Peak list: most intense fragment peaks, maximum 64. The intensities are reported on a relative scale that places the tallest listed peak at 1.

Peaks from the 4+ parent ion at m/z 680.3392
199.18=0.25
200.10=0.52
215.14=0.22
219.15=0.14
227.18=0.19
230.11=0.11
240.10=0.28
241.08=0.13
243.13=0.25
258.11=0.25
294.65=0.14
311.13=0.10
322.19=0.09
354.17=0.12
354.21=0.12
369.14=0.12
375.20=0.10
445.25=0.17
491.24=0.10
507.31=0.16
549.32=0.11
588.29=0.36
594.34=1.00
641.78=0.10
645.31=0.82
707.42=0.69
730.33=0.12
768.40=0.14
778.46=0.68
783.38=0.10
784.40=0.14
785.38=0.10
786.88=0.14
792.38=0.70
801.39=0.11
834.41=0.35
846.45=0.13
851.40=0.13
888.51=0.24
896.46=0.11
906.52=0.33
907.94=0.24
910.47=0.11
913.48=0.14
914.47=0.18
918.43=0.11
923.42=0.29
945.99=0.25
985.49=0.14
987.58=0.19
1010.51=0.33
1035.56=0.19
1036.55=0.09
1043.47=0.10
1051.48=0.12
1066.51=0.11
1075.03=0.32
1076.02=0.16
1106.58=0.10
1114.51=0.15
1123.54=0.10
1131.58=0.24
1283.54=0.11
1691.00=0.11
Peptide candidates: {"AQQELEEAEERADLAEQAISK[+57.0215]FR": "high, 90%"}
Mods: carbamidomethylation on K21 | Formula: C114H184N34O43 | Calculated mass: 2717.3257 Da | Precursor mass error: +0.8 ppm | Explained intensity: 48%
Fragment annotation: 200.10 (b2), 215.14 (int. EL-CO), 230.11 (int. QE-CO), 240.10 (int. QE-H2O), 243.13 (int. EL), 258.11 (int. QE), 311.13 (b3-NH3), 322.19 (y2), 354.21 (y5^2), 445.25 (y7-NH3^2), 507.31 (y3), 594.34 (y4), 707.42 (y5), 778.46 (y6), 888.51 (y7-H2O), 906.52 (y7), 910.47 (y15^2), 945.99 (y16^2), 1010.51 (y17^2), 1035.56 (y8), 1066.51 (y18-NH3^2), 1075.03 (y18^2), 1131.58 (y19^2)

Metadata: The material is from Drosophila melanogaster. Recorded for this sample: material: flight muscle. Protein cleavage by trypsin. The instrument was Q Exactive HF, and the fragmentation method was HCD.